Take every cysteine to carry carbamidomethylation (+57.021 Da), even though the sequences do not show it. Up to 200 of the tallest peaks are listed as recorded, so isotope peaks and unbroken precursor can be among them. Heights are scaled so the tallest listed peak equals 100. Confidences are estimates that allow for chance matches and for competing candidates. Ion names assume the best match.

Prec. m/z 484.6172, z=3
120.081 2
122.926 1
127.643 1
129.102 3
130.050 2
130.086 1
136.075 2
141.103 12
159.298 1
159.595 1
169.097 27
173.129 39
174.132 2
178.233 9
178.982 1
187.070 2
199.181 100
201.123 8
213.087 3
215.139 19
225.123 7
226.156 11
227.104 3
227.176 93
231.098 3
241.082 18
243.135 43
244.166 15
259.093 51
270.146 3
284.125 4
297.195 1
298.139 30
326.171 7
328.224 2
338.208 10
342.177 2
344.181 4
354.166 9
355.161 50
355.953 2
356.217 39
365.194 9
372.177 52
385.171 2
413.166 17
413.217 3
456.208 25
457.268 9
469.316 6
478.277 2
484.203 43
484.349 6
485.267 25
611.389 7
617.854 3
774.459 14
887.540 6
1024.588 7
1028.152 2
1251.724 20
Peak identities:
mz,ion
173.129,a2
1251.724,y11
244.166,y2
774.459,y7
226.156,y2-H2O
201.123,b2
1024.588,y9
611.389,y6
469.316,y4
887.540,y8
617.854,y11-NH3^2
129.102,y1-H2O
174.132,a2 iso1
136.075,Y immonium
130.086,y1-NH3
Matches: {"SILNHIYAAPKPK": "99%"}
Molecular formula: C68H110N18O17; Error: +0.1 ppm; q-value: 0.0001; Protein's organism: Trichoplusia ni; Neutral mass: 1450.830 Da; Residues whose order the peaks leave open: S1-I2, L3-N4, P10-K11, P12-K13

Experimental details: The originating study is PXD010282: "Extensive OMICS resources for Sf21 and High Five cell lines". Species listed for the study: Spodoptera frugiperda and Trichoplusia ni. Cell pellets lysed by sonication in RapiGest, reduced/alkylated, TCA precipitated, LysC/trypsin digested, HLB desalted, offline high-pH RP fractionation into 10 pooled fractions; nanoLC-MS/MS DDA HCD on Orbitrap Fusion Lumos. Proteins were proteolysed with trypsin. Fragment m/z values are singly charged equivalents where a charge could be assigned, and as recorded otherwise.